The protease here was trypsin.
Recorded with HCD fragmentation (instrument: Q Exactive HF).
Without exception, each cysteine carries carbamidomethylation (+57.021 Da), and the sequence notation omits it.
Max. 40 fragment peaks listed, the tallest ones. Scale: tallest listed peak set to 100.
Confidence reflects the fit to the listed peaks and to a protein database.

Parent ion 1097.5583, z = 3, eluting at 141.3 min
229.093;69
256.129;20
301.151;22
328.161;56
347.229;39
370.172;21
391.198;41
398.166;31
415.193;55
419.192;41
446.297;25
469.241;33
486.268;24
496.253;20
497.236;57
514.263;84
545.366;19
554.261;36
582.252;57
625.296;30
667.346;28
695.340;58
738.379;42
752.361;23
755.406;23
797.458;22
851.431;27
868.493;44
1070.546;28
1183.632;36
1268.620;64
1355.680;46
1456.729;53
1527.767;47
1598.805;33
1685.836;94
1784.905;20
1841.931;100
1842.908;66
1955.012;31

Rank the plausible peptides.
SVNNVQLPTGYYIGVSAATGDLSDAHDVVSLK (very high, 99%)

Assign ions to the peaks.
1841.931 y19, 1685.836 y17, 514.263 b5, 229.093 int(NN), 695.340 int(PTGYYI), 582.252 int(PTGYY), 497.236 b5-NH3, 328.161 int(VNN), 415.193 b4, 1456.729 y14, 1527.767 y15, 1355.680 y13, 868.493 y8, 738.379 b7-NH3, 419.192 int(PTGY), 347.229 y3, 1183.632 y11, 1598.805 y16, 398.166 b4-NH3, 1955.012 y20, 625.296 b6-NH3, 1070.546 y10, 446.297 y4, 486.268 a5, 755.406 b7, 301.151 b3, 797.458 y7, 496.253 b5-H2O, 256.129 int(PTG), 1784.905 y18, 545.366 y5

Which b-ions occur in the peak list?
b3, b4, b5 and b7.

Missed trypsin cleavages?
No.

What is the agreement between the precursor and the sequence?
A theoretical m/z of 1097.5562 puts the error at +1.9 ppm.